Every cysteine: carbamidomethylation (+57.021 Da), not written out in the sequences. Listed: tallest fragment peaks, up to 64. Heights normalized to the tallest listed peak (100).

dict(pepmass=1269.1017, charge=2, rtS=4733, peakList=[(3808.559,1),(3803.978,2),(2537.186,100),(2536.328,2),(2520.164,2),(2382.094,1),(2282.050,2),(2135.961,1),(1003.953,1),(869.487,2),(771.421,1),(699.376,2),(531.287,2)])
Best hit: VGVFQPAAVSVYEYYDQTNCVK
Confidence in the match: 60%
Observed mass: 2536.189 Da
Ion assignments: 531.287 = b5, 699.376 = b7, 869.487 = b9, 1003.953 = y17++, 2537.186 = parent

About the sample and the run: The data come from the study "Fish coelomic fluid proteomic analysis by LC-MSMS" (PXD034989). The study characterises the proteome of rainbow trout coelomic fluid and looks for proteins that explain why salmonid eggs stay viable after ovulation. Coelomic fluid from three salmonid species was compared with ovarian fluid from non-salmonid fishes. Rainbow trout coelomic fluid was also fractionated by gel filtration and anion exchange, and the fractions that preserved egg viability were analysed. The digestion used trypsin. What were the spectra measured on? timsTOF Pro.